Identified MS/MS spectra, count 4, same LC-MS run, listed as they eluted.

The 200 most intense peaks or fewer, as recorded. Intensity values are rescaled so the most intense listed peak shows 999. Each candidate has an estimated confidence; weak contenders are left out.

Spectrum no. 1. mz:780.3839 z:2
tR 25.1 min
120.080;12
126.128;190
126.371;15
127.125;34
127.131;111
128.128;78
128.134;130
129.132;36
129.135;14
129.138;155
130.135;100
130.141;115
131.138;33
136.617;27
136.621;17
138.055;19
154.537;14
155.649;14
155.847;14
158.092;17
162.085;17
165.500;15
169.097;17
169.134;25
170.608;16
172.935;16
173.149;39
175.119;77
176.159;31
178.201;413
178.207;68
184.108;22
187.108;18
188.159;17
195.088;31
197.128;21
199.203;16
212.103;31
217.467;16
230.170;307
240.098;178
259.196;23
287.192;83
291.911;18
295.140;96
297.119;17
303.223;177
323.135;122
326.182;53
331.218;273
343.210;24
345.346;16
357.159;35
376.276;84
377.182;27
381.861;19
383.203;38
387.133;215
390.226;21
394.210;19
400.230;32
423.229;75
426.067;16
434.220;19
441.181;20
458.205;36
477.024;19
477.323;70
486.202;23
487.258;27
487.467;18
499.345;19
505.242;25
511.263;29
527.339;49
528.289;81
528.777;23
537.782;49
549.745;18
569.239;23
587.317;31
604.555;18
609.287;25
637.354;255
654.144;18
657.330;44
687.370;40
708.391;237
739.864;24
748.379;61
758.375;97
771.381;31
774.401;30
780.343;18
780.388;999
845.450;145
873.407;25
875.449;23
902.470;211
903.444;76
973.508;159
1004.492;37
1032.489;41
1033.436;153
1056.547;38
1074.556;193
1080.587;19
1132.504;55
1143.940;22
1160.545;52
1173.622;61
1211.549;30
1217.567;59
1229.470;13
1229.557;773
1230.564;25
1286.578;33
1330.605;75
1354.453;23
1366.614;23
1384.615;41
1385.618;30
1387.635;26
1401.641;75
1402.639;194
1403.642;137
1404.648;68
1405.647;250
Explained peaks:
- 175.12: y(1)
- 343.21: y(3)
- 400.23: y(4)
- 528.29: y(5)
- 657.33: y(6)
- 873.41: y(8)
- 1033.44: y(9)
- 1132.50: y(10)
- 1229.56: y(11)
- 331.22: b(1)
- 527.34: b(3)
- 687.37: b(4)
- 774.40: b(5)
- 903.44: b(6)
- 1032.49: b(7)
- 1160.55: b(8)
- 1217.57: b(9)
- 158.09: y(1)-NH3
- 326.18: y(3)-NH3
- 383.20: y(4)-NH3
- 511.26: y(5)-NH3
- 1211.55: y(11)-H2O
- 303.22: a(1)
- 499.35: a(3)
- 875.45: a(6)
- 1004.49: a(7)
- 771.38: precursor-H2O^2
- 780.39: precursor^2
- 357.16: int(PVC[Carbamidomethyl])
- 230.17: cleaved tag
- 126.13: tag reporter
- 127.13: tag reporter
- 127.13: tag reporter
- 128.13: tag reporter
- 128.13: tag reporter
- 129.13: tag reporter
- 129.14: tag reporter
- 129.14: tag reporter
- 130.14: tag reporter
- 130.14: tag reporter
- 131.14: tag reporter
- 1230.56: y(11) 13C
Possible peptides:
1. [TMT6plex]-TPVC[Carbamidomethyl]SEEQGPAR	good, 90%
Mods: a TMT 6/10/11-plex tag on the N-terminus and carbamidomethylation on C4
Intensity explained: 49%
Bond coverage: 10 of 11
Precursor neutral mass: 1558.753 Da

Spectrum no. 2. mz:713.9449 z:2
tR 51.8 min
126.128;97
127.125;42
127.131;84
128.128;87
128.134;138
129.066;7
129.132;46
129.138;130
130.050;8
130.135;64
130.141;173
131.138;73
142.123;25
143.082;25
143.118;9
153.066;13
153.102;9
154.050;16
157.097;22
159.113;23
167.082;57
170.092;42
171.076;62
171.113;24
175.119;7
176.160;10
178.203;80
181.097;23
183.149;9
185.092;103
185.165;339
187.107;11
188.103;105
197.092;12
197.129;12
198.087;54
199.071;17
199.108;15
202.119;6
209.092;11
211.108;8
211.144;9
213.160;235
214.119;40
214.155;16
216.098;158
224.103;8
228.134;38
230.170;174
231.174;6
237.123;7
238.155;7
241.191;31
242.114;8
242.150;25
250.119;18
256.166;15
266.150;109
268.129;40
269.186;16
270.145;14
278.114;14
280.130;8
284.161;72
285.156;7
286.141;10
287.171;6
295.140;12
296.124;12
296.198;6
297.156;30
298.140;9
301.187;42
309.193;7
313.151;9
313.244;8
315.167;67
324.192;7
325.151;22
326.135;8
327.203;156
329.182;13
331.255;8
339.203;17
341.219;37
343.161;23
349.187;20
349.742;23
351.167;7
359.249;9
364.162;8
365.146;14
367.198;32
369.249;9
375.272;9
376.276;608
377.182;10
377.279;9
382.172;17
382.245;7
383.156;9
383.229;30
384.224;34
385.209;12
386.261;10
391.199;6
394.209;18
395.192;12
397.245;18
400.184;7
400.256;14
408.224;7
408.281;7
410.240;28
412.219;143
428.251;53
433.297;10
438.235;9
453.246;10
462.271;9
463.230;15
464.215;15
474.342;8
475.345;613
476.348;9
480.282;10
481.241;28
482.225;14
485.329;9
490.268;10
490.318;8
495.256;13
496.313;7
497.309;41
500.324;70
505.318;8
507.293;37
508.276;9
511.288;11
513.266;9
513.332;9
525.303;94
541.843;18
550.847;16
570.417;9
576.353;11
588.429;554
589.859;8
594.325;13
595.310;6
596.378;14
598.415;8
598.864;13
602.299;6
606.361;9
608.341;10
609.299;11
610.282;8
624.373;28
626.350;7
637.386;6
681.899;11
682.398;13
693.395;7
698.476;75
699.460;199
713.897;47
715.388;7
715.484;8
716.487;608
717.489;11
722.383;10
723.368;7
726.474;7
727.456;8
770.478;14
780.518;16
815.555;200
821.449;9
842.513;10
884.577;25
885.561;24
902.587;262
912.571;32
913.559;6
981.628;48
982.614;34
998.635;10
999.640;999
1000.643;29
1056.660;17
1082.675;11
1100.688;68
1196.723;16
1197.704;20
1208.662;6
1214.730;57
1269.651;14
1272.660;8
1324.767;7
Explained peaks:
- 376.28: y(1)
- 475.35: y(2)
- 588.43: y(3)
- 716.49: y(4)
- 815.56: y(5)
- 408.28: y(5)^2
- 902.59: y(6)
- 999.64: y(7)
- 500.32: y(7)^2
- 1100.69: y(8)
- 550.85: y(8)^2
- 1214.73: y(9)
- 213.16: b(2)
- 327.20: b(3)
- 428.25: b(4)
- 525.30: b(5)
- 359.25: y(1)-NH3
- 570.42: y(3)-H2O
- 698.48: y(4)-H2O
- 699.46: y(4)-NH3
- 884.58: y(6)-H2O
- 885.56: y(6)-NH3
- 981.63: y(7)-H2O
- 982.61: y(7)-NH3
- 1082.68: y(8)-H2O
- 541.84: y(8)-H2O^2
- 1196.72: y(9)-H2O
- 1197.70: y(9)-NH3
- 598.86: y(9)-H2O^2
- 309.19: b(3)-H2O
- 410.24: b(4)-H2O
- 507.29: b(5)-H2O
- 508.28: b(5)-NH3
- 594.33: b(6)-H2O
- 595.31: b(6)-NH3
- 693.40: b(7)-H2O
- 821.45: b(8)-H2O
- 185.17: a(2)
- 400.26: a(4)
- 497.31: a(5)
- 157.10: int(PS-CO)
- 159.11: int(SV-CO)
- 167.08: int(PS-H2O)
- 171.11: int(TP-CO)
- 181.10: int(TP-H2O)
- 185.09: int(PS)
- 187.11: int(SV)
- 188.10: int(NT-CO)
- 198.09: int(NT-H2O)
- 199.11: int(TP)
- 214.12: int(VN)
- 214.16: int(QL-CO)
- 216.10: int(NT)
- 228.13: int(VQ)
- 242.15: int(QL)
- 266.15: int(PSV-H2O)
- 268.13: int(TPS-H2O)
- 284.16: int(PSV)
- 286.14: int(TPS)
- 295.14: int(NTP-H2O)
- 297.16: int(VNT-H2O)
- 313.15: int(NTP)
- 315.17: int(VNT)
- 341.22: int(VQL)
- 385.21: int(TPSV)
- 400.18: int(NTPS)
- 412.22: int(VNTP)
- 624.37: int(PSVQLV)
- 230.17: cleaved tag
- 126.13: tag reporter
- 127.13: tag reporter
- 127.13: tag reporter
- 128.13: tag reporter
- 128.13: tag reporter
- 129.13: tag reporter
- 129.14: tag reporter
- 130.14: tag reporter
- 130.14: tag reporter
- 131.14: tag reporter
- 231.17: cleaved tag 13C
- 377.28: y(1) 13C
- 476.35: y(2) 13C
- 717.49: y(4) 13C
- 1000.64: y(7) 13C
Possible peptides:
1. LVNTPSVQLVK[TMT6plex]	firm, 99%
Mods: a TMT 6/10/11-plex tag on K11
Intensity explained: 83%
Bond coverage: 9 of 10
Precursor neutral mass: 1425.875 Da

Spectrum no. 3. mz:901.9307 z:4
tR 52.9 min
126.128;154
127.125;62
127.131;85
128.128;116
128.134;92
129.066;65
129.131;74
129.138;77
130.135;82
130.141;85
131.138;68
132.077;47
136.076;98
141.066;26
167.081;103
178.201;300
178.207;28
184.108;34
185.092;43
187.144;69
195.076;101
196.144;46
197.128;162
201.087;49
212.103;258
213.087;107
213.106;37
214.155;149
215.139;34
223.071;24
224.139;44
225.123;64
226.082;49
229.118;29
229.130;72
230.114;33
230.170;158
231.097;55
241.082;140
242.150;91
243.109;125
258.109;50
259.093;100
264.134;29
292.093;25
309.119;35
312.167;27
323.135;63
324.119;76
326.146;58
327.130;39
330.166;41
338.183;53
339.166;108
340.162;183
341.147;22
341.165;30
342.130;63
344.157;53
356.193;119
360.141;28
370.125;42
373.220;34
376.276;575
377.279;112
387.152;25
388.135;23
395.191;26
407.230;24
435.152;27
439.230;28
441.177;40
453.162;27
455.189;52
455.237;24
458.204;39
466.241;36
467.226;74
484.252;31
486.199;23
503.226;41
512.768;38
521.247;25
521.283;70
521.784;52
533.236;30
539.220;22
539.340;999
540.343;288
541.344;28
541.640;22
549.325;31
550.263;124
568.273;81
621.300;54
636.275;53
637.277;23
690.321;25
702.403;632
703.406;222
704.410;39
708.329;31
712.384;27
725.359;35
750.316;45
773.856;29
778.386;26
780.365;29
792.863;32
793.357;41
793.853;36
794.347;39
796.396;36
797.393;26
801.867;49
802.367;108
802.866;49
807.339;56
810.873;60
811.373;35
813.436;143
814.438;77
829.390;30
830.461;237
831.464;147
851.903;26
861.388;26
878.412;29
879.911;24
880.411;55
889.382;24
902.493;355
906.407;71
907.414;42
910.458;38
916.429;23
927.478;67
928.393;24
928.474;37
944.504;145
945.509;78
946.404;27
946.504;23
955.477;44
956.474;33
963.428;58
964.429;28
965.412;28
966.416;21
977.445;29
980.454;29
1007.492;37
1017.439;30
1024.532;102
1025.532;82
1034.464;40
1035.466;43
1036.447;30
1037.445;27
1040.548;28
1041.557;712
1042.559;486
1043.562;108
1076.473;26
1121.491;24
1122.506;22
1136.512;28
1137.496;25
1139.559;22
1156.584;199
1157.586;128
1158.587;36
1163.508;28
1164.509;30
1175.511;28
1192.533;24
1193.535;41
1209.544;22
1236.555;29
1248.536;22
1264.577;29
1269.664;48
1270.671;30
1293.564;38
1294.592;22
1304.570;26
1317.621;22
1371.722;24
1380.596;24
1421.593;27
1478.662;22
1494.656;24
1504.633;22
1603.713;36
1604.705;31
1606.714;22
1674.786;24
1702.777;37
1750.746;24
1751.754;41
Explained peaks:
- 376.28: y(1)
- 539.34: y(2)
- 702.40: y(3)
- 830.46: y(4)
- 944.50: y(5)
- 1041.56: y(6)
- 521.28: y(6)^2
- 1156.58: y(7)
- 1269.66: y(8)
- 242.15: b(2)
- 356.19: b(3)
- 484.25: b(4)
- 810.87: b(16)^2
- 813.44: y(4)-NH3
- 927.48: y(5)-NH3
- 1024.53: y(6)-NH3
- 512.77: y(6)-NH3^2
- 1139.56: y(7)-NH3
- 224.14: b(2)-H2O
- 225.12: b(2)-NH3
- 338.18: b(3)-H2O
- 339.17: b(3)-NH3
- 466.24: b(4)-H2O
- 467.23: b(4)-NH3
- 568.27: b(5)-NH3
- 725.36: b(7)-H2O
- 796.40: b(8)-H2O
- 1317.62: b(13)-NH3
- 773.86: b(15)-NH3^2
- 1603.71: b(16)-NH3
- 801.87: b(16)-H2O^2
- 1702.78: b(17)-NH3
- 879.91: b(18)-H2O^2
- 880.41: b(18)-NH3^2
- 1606.71: b(30)-NH3^2
- 214.16: a(2)
- 129.07: int(GA)
- 184.11: int(PN-CO)
- 185.09: int(DP-CO)
- 187.14: int(TL-CO)
- 197.13: int(TL-H2O)
- 201.09: int(AE)
- 212.10: int(PN)
- 213.09: int(DP)
- 215.14: int(TL)
- 229.12: int(LD)
- 230.11: int(QT)
- 231.10: int(ET)
- 241.08: int(EE-H2O)
- 243.11: int(NQ)
- 258.11: int(GAE)
- 259.09: int(EE)
- 326.15: int(NQT-H2O)
- 327.13: int(DPN)
- 330.17: int(TLD)
- 340.16: int(PNQ)
- 342.13: int(EET-H2O)
- 344.16: int(NQT)
- 360.14: int(EET)
- 370.13: int(EEE-H2O)
- 387.15: int(GAEE)
- 388.14: int(EEE)
- 455.19: int(QYY)
- 503.23: int(PNQY)
- 521.25: int(PNHTA)
- 636.28: int(PNHTAD)
- 136.08: immonium Y
- 230.17: cleaved tag
- 126.13: tag reporter
- 127.13: tag reporter
- 127.13: tag reporter
- 128.13: tag reporter
- 128.13: tag reporter
- 129.13: tag reporter
- 129.14: tag reporter
- 130.14: tag reporter
- 130.14: tag reporter
- 131.14: tag reporter
- 213.11: int(PN) 13C
- 341.17: int(PNQ) 13C
- 377.28: y(1) 13C
- 521.78: y(6)^2 13C
- 540.34: y(2) 13C
- 541.34: y(2) 13C2
- 637.28: int(PNHTAD) 13C
- 703.41: y(3) 13C
- 704.41: y(3) 13C2
- 797.39: b(8)-H2O 13C
- 811.37: b(16)^2 13C
- 814.44: y(4)-NH3 13C
- 831.46: y(4) 13C
- 928.47: y(5)-NH3 13C
- 945.51: y(5) 13C
- 946.50: y(5) 13C2
- 1025.53: y(6)-NH3 13C
- 1042.56: y(6) 13C
- 1043.56: y(6) 13C2
- 1157.59: y(7) 13C
- 1158.59: y(7) 13C2
- 1270.67: y(8) 13C
- 1604.71: b(16)-NH3 13C
Possible peptides:
1. QLNQTASAPNHTADNGVGAEEETLDPNQYYK[TMT6plex]	good, 90%
Mods: a TMT 6/10/11-plex tag on K31
Intensity explained: 72%
Bond coverage: 12 of 30
Precursor neutral mass: 3603.694 Da

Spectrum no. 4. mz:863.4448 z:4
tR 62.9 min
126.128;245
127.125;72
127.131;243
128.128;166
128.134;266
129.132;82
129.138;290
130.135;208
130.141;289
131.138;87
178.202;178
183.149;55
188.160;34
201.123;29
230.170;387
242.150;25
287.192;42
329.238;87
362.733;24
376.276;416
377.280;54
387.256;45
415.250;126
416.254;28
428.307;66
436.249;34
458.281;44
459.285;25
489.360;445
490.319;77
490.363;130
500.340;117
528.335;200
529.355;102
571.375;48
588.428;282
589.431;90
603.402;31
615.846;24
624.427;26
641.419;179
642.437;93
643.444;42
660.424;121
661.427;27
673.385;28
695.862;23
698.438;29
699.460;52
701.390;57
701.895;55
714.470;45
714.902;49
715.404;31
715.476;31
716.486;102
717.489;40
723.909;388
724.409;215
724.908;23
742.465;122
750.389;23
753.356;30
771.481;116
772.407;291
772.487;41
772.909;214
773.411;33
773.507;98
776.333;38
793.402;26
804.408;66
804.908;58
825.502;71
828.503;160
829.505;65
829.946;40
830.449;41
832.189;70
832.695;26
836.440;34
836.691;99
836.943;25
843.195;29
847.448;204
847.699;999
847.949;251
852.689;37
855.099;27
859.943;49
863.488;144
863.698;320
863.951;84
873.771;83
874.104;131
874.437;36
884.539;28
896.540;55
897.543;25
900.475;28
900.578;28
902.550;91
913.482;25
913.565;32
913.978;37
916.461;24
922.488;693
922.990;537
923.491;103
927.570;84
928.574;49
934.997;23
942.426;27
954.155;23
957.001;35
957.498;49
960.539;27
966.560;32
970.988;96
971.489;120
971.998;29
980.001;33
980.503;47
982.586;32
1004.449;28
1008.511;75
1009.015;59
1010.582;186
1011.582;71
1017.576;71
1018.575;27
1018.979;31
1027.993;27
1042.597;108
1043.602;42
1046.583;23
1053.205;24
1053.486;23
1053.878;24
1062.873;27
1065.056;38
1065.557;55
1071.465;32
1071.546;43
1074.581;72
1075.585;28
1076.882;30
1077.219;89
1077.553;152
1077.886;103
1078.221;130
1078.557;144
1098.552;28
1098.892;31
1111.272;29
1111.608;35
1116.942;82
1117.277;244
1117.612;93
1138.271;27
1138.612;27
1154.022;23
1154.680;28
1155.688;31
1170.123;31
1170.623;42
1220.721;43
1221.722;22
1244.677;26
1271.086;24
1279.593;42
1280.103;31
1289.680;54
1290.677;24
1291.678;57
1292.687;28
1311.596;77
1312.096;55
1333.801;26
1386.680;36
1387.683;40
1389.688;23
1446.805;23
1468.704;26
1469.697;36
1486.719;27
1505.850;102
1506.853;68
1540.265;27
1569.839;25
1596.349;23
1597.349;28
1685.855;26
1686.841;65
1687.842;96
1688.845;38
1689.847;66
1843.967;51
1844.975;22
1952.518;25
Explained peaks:
- 376.28: y(1)
- 489.36: y(2)
- 588.43: y(3)
- 716.49: y(4)
- 329.24: b(1)
- 428.31: b(2)
- 529.36: b(3)
- 642.44: b(4)
- 771.48: b(5)
- 828.50: b(6)
- 927.57: b(7)
- 1042.60: b(8)
- 699.46: y(4)-NH3
- 624.43: b(4)-H2O
- 230.17: cleaved tag
- 126.13: tag reporter
- 127.13: tag reporter
- 127.13: tag reporter
- 128.13: tag reporter
- 128.13: tag reporter
- 129.13: tag reporter
- 129.14: tag reporter
- 130.14: tag reporter
- 130.14: tag reporter
- 131.14: tag reporter
- 377.28: y(1) 13C
- 490.36: y(2) 13C
- 589.43: y(3) 13C
- 643.44: b(4) 13C
- 717.49: y(4) 13C
- 772.49: b(5) 13C
- 829.51: b(6) 13C
- 928.57: b(7) 13C
- 1043.60: b(8) 13C
Possible peptides:
1. [TMT6plex]-VVTIEGVDSNM[Oxidation]C[Carbamidomethyl]C[Carbamidomethyl]GTHVSNLSDLQVIK[TMT6plex] via the M+1 peak	good, 85%
2. another sequence or form	speculative, 15%
Mods: a TMT 6/10/11-plex tag on the N-terminus, oxidation on M11, carbamidomethylation on C12, carbamidomethylation on C13 and a TMT 6/10/11-plex tag on K27
Intensity explained: 29%
Bond coverage: 12 of 26
Precursor neutral mass: 3449.750 Da (M+1 peak)

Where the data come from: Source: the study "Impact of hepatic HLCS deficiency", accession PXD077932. The sample was obtained from Mus musculus. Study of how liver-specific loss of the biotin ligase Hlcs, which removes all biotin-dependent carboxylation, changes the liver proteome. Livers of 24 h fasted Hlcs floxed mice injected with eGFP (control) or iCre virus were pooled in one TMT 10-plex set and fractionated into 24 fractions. The protease here was trypsin. How were the spectra acquired? On Orbitrap Fusion Lumos, using HCD.